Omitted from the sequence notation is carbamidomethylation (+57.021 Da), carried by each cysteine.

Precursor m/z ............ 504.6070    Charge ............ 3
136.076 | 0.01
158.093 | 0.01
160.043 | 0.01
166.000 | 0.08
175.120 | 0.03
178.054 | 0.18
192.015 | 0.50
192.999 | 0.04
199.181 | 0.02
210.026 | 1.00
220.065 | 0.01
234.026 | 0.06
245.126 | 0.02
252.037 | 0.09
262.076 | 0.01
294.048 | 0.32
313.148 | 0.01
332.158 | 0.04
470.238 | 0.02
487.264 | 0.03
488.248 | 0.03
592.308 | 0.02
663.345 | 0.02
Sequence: LIYSASTLASGVSSR
Certainty: 60%
Alternative assignments: n/a
Peak assignments:
332.158,y3-NH3
175.120,y1
488.248,y5-NH3
487.264,y5-H2O
592.308,y6
199.181,a2
245.126,y2-NH3
663.345,y7
158.093,y1-NH3
136.076,imm Y

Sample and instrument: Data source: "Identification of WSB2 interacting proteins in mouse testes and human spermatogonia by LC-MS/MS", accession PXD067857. Species listed for the study: Homo sapiens and Mus musculus. Proteins were proteolysed with trypsin. Source instrument: Orbitrap Fusion Lumos. Where isotope peaks gave a fragment's charge, it was converted to its singly charged m/z.